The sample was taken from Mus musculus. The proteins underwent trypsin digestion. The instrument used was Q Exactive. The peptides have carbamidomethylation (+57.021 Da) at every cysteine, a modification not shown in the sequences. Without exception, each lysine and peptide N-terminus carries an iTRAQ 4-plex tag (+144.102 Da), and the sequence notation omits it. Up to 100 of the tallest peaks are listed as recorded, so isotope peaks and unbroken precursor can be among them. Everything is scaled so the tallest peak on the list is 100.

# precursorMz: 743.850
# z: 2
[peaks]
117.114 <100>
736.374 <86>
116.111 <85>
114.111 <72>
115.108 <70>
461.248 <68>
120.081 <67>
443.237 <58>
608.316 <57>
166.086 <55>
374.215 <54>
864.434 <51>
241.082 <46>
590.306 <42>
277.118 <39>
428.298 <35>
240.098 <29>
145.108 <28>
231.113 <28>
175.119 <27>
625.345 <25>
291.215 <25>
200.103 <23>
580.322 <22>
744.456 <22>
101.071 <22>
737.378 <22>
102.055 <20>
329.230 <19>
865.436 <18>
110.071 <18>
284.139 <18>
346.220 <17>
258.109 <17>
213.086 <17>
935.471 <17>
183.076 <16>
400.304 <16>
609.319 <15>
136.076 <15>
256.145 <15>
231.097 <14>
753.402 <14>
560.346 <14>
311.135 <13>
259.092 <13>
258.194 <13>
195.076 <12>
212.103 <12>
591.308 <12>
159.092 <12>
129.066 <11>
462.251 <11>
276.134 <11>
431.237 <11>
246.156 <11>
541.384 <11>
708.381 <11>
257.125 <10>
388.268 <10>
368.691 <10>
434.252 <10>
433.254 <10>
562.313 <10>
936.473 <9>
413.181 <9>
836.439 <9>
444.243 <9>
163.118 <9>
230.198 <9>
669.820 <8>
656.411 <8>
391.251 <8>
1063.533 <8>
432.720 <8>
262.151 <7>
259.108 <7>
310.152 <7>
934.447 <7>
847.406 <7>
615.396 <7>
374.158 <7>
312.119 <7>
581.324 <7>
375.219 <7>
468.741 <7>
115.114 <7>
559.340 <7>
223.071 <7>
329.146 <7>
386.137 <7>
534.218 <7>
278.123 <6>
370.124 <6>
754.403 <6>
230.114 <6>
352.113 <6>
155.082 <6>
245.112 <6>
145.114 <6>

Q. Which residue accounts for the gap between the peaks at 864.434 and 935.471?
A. The two peaks differ by 71.037; this matches alanine (A), residue mass 71.037.

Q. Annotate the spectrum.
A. tag reporter (117.114) | b6+ (736.374) | tag reporter (116.111) | tag reporter (114.111) | tag reporter (115.108) | b4+ (461.248) | immonium F (120.081) | b4-H2O+ (443.237) | b5+ (608.316) | y1+ (166.086) | b3+ (374.215) | b7+ (864.434) | EE-H2O internal (241.082) | b5-H2O+ (590.306) | y2-H2O+ (277.118) | QE-H2O internal (240.098) | whole tag (145.108) | QA internal (200.103) | a5+ (580.322) | immonium Q (101.071) | b6+ iso1 (737.378) | immonium E (102.055) | b7+ iso1 (865.436) | a3+ (346.220) | QE internal (258.109) | b8+ (935.471) | b5+ iso1 (609.319) | EE-CO internal (231.097) | AQE-H2O internal (311.135) | EE internal (259.092) | b5-H2O+ iso1 (591.308) | GA internal (129.066) | b4+ iso1 (462.251) | FQ internal (276.134) | b1+ (246.156) | a6+ (708.381) | QQ internal (257.125) | a4+ (433.254) | b8+ iso1 (936.473) | a7+ (836.439) | b4-H2O+ iso1 (444.243) | b9+ (1063.533) | b7-NH3+ (847.406) | a5+ iso1 (581.324) | b3+ iso1 (375.219) | tag reporter (115.114) | AQE internal (329.146) | y4-H2O+ (534.218) | y2-H2O+ iso1 (278.123) | QE-CO internal (230.114)

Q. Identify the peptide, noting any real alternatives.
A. TGASFQQAQEEF
Confidence: 99%

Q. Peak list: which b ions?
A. b1, b3, b4, b5, b6, b7, b8 and b9.